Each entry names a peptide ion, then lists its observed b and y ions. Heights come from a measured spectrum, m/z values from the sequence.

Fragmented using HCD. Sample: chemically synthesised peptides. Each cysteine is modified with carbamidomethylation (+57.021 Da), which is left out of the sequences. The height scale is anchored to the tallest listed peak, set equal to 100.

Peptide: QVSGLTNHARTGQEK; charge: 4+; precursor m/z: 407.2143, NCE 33
• 147.113   25% <y1>
• 240.133   16% <y6^3>
• 276.155   9% <y2>
• 309.498   8% <y8^3>
• 359.696   2% <y6^2>
• 381.195   10% <y10^3>
• 395.214   20% <y7^2>
• 404.214   3% <y3>
• 418.890   8% <y11^3>
• 437.897   9% <y12^3>
• 454.733   7% <b9^2>
• 461.235   10% <y4>
• 463.744   54% <y8^2>
• 466.908   8% <y13^3>
• 493.915   3% <b14^3>
• 520.765   36% <y9^2>
• 562.283   23% <y5>
• 571.289   100% <y10^2>
• 627.831   21% <y11^2>
• 656.342   18% <y12^2>
• 699.858   9% <y13^2>
• 700.362   4% <b7>
• 718.384   9% <y6>
• 789.421   25% <y7>
• 926.480   9% <y8>

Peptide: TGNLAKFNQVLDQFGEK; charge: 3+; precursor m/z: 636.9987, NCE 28
• 147.113   3% <y1>
• 159.076   11% <b2>
• 333.177   7% <y3>
• 418.711   5% <y7^2>
• 423.727   5% <b8^2>
• 468.245   2% <y8^2>
• 480.245   8% <y4>
• 487.756   15% <b9^2>
• 532.275   1% <y9^2>
• 537.291   5% <b10^2>
• 585.336   10% <b6>
• 589.296   2% <y10^2>
• 608.304   11% <y5>
• 662.830   1% <y11^2>
• 715.375   1% <b13^2>
• 723.331   41% <y6>
• 732.404   8% <b7>
• 762.396   1% <y13^2>
• 836.415   100% <y7>
• 846.447   7% <b8>
• 875.960   6% <y15^2>
• 904.471   5% <y16^2>
• 935.483   31% <y8>
• 974.505   16% <b9>
• 1063.542   4% <y9>
• 1073.574   4% <b10>
• 1177.585   3% <y10>
• 1324.653   5% <y11>

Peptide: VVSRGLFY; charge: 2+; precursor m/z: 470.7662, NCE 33
• 182.081   33% <y1>
• 199.144   9% <b2>
• 329.150   10% <y2>
• 442.277   3% <b4>
• 499.299   5% <b5>
• 612.383   36% <b6>
• 655.356   2% <y5>
• 742.388   100% <y6>
• 759.451   33% <b7>
• 841.457   34% <y7>

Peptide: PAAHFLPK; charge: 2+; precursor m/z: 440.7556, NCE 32
• 147.113   91% <y1>
• 169.097   26% <b2>
• 240.134   20% <b3>
• 244.166   100% <y2>
• 262.634   4% <b5^2>
• 319.176   7% <b6^2>
• 356.711   5% <y6^2>
• 357.250   6% <y3>
• 377.193   23% <b4>
• 392.229   6% <y7^2>
• 504.318   9% <y4>
• 524.262   42% <b5>
• 637.346   28% <b6>
• 641.377   10% <y5>
• 712.414   16% <y6>
• 734.398   6% <b7>
• 783.451   24% <y7>

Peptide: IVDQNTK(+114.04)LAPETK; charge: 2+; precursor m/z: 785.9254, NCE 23
• 147.113   3% <y1>
• 213.160   9% <b2>
• 248.160   12% <y2>
• 328.187   4% <b3>
• 377.203   2% <y3>
• 456.245   8% <b4>
• 474.256   100% <y4>
• 545.293   39% <y5>
• 570.288   6% <b5>
• 622.336   13% <y10^2>
• 658.377   20% <y6>
• 671.336   9% <b6>
• 679.849   64% <y11^2>
• 712.873   2% <b12^2>
• 729.383   22% <y12^2>
• 900.515   10% <y7>
• 913.474   11% <b7>
• 1001.563   13% <y8>
• 1026.558   23% <b8>
• 1097.595   62% <b9>
• 1115.605   14% <y9>
• 1243.664   5% <y10>
• 1323.690   6% <b11>
• 1358.691   15% <y11>
• 1424.738   3% <b12>

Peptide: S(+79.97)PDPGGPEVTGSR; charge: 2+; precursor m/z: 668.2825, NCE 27
• 175.119   2% <y1>
• 262.151   1% <y2>
• 265.058   17% <b2>
• 319.172   4% <y3>
• 373.196   1% <y7^2>
• 380.085   14% <b3>
• 420.220   9% <y4>
• 477.138   1% <b4>
• 478.743   100% <y10^2>
• 519.289   3% <y5>
• 534.160   2% <b5>
• 536.257   10% <y11^2>
• 584.783   3% <y12^2>
• 591.181   2% <b6>
• 745.384   17% <y7>
• 802.405   12% <y8>
• 859.427   11% <y9>
• 956.480   69% <y10>
• 1071.506   3% <y11>

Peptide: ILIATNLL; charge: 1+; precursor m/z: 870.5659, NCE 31
• 227.175   100% <b2>
• 245.186   13% <y2>
• 340.259   61% <b3>
• 359.229   5% <y3>
• 411.297   25% <b4>
• 460.277   10% <y4>
• 512.344   10% <b5>
• 531.314   5% <y5>
• 626.387   65% <b6>
• 644.398   9% <y6>
• 739.471   46% <b7>

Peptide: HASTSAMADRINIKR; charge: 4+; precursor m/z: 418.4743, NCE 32
• 175.119   28% <y1>
• 209.103   21% <b2>
• 278.130   3% <b6^2>
• 296.135   4% <b3>
• 303.214   3% <y2>
• 329.202   3% <y8^3>
• 372.882   5% <y9^3>
• 379.169   10% <b8^2>
• 397.183   8% <b4>
• 400.267   16% <y6^2>
• 416.298   2% <y3>
• 457.780   16% <y7^2>
• 484.215   13% <b5>
• 493.299   100% <y8^2>
• 530.341   3% <y4>
• 555.252   15% <b6>
• 558.819   68% <y9^2>
• 594.338   22% <y10^2>
• 637.854   6% <y11^2>
• 643.425   2% <y5>
• 688.377   1% <y12^2>

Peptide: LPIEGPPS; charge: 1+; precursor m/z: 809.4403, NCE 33
• 203.103   17% <y2>
• 211.144   22% <b2>
• 300.155   100% <y3>
• 324.228   8% <b3>
• 357.177   17% <y4>
• 453.271   21% <b4>
• 486.219   6% <y5>
• 510.292   14% <b5>
• 599.304   2% <y6>
• 607.345   6% <b6>
• 696.356   17% <y7>
• 704.398   2% <b7>

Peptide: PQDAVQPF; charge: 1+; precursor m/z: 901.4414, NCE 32
• 166.086   15% <y1>
• 226.119   39% <b2>
• 263.139   18% <y2>
• 341.146   72% <b3>
• 391.198   5% <y3>
• 412.183   100% <b4>
• 511.251   51% <b5>
• 639.310   36% <b6>
• 736.362   2% <b7>

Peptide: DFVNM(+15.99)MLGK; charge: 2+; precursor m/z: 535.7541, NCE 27
• 147.113   5% <y1>
• 204.134   33% <y2>
• 263.103   87% <b2>
• 317.218   11% <y3>
• 355.172   2% <y6^2>
• 362.171   8% <b3>
• 404.706   20% <y7^2>
• 448.259   10% <y4>
• 476.214   1% <b4>
• 478.241   6% <y8^2>
• 595.294   13% <y5>
• 623.249   3% <b5>
• 709.337   100% <y6>
• 754.290   2% <b6>
• 808.406   91% <y7>
• 867.374   3% <b7>